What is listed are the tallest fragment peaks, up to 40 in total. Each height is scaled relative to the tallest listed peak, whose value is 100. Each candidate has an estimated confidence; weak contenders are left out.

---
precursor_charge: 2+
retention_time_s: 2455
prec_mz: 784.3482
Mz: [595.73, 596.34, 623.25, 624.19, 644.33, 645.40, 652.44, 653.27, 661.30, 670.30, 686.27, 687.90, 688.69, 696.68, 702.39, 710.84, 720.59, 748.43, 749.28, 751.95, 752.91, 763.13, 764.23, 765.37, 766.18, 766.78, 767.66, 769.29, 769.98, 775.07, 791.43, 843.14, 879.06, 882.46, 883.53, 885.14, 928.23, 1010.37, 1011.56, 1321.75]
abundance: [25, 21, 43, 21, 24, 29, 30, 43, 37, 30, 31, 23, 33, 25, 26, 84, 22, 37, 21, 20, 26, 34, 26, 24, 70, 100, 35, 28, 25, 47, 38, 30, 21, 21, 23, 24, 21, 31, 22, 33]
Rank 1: LDSELKNM[Oxidation]QDMVE
Conf.: fairly confident
Close rivals: LDSELKNMQDM[Oxidation]VE - doubtful
The doubt is over which residue is modified.
Molecular formula: C63H106N16O26S2
Monoisotopic mass: 1566.6906 Da
Precursor mass error: -5.6 ppm
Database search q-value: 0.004
Protein match: Keratin, type II cytoskeletal 1 (KRT1, P04264)
Measured neutral mass: 1566.682 Da
Cleavage: one end was not made by the enzyme
Order not fixed by the main ion series: L1-D2, S3-L5, N7-D10, M11-V12
Interpreted peaks under the best match: 882.46 y7, 1010.37 y8, 670.30 y11^2+, 686.27 b6, 595.73 b10^2+, 710.84 b12^2+, 661.30 b11^2+ or y11-18^2+, 775.07 parent-18^2+, 1011.56 y8 13C

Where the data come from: Source organism: Homo sapiens. Protease used: trypsin. Instrument: LTQ Orbitrap Velos; fragmentation: CID. Fragment masses are of low resolution, good to about 0.5 m/z.